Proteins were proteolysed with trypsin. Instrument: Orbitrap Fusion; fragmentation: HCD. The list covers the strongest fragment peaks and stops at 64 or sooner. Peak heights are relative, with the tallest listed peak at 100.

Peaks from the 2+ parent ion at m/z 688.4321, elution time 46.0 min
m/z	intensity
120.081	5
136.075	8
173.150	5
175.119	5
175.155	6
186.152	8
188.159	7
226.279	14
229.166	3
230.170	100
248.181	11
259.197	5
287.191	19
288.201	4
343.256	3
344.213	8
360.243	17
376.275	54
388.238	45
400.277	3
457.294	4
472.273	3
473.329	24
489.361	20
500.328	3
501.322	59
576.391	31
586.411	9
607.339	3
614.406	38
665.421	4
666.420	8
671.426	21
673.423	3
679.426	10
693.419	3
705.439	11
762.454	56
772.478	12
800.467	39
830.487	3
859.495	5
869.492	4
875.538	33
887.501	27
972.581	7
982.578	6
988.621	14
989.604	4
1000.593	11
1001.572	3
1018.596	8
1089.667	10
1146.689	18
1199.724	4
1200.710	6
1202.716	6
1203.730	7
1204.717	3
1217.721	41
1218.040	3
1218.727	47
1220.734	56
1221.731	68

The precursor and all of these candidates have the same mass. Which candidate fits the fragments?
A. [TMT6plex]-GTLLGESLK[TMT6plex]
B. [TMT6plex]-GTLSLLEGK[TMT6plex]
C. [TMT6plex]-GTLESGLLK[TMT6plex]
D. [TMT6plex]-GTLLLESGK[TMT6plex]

A, sequence [TMT6plex]-GTLLGESLK[TMT6plex].

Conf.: 99%
Peak assignments:
  376.275 y1
  489.361 y2
  576.391 y3
  705.439 y4
  762.454 y5
  875.538 y6
  988.621 y7
  1089.667 y8
  287.191 b1
  388.238 b2
  501.322 b3
  614.406 b4
  671.426 b5
  800.467 b6
  887.501 b7
  1000.593 b8
  344.213 y4-18^2
  869.492 b7-18
  982.578 b8-18
  259.197 a1
  360.243 a2
  473.329 a3
  586.411 a4
  772.478 a6
  679.426 p-18^2
  230.170 tag ion